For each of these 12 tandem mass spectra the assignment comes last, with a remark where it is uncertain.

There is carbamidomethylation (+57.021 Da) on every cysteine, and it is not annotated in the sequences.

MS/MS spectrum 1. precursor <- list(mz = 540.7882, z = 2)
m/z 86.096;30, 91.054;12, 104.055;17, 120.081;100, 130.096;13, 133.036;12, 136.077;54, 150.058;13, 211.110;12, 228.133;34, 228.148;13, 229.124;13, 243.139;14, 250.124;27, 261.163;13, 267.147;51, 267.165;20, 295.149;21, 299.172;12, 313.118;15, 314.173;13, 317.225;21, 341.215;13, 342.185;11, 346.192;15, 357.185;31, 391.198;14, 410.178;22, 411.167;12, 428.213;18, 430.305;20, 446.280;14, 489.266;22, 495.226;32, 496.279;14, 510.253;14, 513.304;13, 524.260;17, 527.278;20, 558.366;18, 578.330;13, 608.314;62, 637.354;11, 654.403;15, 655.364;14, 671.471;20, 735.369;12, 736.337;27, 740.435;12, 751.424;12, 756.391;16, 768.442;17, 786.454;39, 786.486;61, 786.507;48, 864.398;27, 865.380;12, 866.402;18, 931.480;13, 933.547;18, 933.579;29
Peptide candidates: no confident match

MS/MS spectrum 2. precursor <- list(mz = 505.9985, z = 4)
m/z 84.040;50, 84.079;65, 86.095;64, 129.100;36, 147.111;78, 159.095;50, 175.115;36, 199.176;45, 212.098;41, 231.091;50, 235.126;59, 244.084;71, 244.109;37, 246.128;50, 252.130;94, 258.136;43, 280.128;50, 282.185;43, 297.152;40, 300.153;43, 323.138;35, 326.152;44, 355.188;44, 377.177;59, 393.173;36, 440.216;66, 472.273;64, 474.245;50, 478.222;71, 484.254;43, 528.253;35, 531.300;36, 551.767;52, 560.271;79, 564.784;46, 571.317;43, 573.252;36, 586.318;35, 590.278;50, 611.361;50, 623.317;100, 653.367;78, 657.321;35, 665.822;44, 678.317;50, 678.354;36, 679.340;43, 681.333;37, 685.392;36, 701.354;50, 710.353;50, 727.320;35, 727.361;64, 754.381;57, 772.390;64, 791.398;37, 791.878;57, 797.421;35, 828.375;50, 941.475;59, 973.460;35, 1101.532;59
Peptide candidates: not identified

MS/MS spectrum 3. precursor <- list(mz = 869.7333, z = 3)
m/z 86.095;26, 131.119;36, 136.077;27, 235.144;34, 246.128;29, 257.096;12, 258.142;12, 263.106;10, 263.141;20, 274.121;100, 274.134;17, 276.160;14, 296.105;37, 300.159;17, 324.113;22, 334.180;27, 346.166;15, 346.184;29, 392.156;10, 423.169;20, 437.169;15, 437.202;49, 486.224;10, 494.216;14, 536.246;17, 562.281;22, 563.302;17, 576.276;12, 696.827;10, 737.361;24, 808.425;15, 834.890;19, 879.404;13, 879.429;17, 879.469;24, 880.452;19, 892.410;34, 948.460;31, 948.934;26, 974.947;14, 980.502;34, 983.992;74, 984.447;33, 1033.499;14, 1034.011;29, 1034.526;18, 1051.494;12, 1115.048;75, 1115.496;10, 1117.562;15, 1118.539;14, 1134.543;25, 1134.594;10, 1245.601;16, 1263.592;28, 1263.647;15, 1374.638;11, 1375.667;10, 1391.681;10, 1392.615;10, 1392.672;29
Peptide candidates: no peptide assigned

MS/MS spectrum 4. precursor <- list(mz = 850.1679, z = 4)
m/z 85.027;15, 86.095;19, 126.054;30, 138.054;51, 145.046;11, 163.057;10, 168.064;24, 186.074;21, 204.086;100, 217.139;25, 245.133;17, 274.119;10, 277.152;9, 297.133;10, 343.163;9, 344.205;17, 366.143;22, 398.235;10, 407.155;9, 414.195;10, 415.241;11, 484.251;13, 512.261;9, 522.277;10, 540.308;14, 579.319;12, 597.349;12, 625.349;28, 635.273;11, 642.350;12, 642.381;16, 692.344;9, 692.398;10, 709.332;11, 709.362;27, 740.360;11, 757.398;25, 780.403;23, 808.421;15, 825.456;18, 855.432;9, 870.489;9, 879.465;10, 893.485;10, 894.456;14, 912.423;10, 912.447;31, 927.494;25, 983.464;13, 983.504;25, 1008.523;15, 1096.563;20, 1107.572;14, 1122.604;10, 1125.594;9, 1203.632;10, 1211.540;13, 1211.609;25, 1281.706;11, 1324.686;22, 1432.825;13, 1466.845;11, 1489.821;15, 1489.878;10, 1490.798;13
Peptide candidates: none found

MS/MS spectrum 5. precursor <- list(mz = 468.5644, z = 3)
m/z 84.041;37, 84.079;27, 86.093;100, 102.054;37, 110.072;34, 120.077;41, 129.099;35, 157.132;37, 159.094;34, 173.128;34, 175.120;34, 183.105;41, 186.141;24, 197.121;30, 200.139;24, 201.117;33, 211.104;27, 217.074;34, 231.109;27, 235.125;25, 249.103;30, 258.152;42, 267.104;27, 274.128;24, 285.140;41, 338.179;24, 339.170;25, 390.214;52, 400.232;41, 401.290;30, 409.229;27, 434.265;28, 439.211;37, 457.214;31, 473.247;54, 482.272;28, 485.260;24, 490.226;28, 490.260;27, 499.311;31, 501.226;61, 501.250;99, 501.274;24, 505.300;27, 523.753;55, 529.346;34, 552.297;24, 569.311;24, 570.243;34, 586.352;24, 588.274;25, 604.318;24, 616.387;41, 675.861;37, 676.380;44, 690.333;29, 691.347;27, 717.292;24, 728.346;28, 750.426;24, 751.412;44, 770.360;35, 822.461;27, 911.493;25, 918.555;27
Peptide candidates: no reliable match

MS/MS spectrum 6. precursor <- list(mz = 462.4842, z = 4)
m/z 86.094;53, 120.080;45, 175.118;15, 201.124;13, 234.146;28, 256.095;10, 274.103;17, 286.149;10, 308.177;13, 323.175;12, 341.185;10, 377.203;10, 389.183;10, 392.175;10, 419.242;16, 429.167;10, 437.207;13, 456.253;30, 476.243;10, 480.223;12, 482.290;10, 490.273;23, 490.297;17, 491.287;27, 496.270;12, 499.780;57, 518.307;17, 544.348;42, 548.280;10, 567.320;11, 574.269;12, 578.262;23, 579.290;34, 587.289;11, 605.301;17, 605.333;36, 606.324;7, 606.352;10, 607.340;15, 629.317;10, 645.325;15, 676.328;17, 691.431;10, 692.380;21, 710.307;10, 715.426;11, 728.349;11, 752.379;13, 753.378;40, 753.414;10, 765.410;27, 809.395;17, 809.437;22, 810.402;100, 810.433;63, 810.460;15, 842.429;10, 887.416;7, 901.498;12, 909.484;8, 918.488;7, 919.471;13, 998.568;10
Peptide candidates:
1. QTSPAKSSGPPGM[+15.9949]SSQKR (confidence 0.70)
Identified fragments: y5 (605.333), y7 (809.395), y4 (518.307), y1 (175.118), y6 (752.379), y11 2+ (574.269), b12 2+ (548.280)

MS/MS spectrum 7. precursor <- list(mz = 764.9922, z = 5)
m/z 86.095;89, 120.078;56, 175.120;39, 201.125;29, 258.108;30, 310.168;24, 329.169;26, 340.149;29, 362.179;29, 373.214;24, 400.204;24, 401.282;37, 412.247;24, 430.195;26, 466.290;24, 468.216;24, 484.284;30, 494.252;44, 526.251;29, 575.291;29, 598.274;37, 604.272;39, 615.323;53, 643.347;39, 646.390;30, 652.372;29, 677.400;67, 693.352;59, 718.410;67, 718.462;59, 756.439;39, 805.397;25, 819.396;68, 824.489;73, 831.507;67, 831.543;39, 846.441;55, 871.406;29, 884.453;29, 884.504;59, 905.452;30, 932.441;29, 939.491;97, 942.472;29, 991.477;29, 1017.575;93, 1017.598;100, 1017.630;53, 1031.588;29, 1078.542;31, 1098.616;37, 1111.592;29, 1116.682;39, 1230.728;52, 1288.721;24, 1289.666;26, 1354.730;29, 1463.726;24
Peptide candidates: none found

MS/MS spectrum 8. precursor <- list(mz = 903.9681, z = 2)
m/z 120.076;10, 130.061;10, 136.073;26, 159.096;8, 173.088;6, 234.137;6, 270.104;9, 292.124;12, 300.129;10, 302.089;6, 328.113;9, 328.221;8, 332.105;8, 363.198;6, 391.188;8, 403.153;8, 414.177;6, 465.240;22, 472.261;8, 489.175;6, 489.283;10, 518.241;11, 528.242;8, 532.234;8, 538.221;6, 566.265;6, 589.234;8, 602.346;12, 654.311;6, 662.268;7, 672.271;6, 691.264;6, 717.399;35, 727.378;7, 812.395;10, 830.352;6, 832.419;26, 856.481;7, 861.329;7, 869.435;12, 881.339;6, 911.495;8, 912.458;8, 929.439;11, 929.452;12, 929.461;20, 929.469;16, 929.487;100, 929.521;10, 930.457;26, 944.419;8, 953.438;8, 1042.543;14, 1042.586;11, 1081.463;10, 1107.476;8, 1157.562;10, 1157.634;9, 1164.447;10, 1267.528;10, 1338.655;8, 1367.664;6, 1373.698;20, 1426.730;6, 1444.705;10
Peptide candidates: no confident match

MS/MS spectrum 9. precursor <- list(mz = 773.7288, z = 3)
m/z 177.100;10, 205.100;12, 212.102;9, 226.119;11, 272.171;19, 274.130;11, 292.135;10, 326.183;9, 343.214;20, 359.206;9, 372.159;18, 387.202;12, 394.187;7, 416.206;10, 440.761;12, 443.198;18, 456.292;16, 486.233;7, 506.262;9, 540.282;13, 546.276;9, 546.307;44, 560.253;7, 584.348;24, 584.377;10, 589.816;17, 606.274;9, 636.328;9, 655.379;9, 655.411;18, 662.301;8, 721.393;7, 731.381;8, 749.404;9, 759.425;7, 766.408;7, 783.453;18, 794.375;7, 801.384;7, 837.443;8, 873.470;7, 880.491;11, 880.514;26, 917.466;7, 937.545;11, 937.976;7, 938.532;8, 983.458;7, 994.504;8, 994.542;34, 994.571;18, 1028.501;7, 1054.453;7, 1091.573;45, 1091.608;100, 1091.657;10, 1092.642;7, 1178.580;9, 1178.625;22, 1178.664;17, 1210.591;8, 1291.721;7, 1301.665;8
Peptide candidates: unknown

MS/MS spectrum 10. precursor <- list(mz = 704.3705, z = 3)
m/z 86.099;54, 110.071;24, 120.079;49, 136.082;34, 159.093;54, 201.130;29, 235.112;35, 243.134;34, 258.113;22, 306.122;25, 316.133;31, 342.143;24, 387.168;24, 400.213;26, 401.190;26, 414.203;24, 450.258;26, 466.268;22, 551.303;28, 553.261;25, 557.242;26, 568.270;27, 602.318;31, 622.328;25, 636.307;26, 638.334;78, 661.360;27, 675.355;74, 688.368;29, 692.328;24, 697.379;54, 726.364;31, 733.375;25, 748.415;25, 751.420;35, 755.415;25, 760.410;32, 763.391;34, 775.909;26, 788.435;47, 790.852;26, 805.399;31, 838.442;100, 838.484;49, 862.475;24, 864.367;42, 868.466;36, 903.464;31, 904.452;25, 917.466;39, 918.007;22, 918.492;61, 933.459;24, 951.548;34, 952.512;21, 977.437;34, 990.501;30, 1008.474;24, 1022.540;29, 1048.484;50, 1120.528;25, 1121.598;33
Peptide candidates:
1. KFGEITNEAVSFLGDSLQR (confidence 0.60)
Identified fragments: y6 (675.355), imm L/I (86.099), y7 (788.435), y10 (1121.598), b9 (990.501), y9 (1022.540)

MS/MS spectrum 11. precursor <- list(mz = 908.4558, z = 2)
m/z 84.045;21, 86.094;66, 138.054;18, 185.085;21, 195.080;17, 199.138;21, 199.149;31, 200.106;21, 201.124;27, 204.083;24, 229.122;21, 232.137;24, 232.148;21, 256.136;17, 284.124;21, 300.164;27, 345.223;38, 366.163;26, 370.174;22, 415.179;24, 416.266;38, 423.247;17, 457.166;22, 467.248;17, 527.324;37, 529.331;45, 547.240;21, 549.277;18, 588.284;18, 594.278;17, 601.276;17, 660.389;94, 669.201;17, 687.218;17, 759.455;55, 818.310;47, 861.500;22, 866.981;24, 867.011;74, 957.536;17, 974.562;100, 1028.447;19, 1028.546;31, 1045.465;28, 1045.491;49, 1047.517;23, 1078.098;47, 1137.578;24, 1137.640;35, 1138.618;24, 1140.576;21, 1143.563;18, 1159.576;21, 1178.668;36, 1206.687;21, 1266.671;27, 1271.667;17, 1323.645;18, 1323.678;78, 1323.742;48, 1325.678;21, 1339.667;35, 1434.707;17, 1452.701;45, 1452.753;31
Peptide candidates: no reliable match

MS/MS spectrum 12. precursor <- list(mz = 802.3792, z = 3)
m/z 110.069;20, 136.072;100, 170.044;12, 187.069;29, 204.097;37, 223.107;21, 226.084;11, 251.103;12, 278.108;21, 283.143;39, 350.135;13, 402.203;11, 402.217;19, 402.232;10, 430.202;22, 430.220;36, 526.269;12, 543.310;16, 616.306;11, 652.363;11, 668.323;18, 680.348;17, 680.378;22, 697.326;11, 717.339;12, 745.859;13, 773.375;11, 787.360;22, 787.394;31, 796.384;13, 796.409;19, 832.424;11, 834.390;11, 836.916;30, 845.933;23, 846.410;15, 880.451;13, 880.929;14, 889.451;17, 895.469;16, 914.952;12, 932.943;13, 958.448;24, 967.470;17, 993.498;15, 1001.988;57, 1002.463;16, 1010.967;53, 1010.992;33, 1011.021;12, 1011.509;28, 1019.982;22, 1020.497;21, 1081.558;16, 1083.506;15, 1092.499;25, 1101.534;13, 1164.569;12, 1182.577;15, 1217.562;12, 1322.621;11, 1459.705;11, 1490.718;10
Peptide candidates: unknown

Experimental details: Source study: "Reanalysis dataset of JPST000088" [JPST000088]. Species: Homo sapiens. Raw data were re-searched with three search engines and a combined score under target-decoy FDR control. Runs are repeated analyses of the same fibroblast line, with no experimental groups. Digestion of the proteins employed trypsin. Instrument | TripleTOF 5600.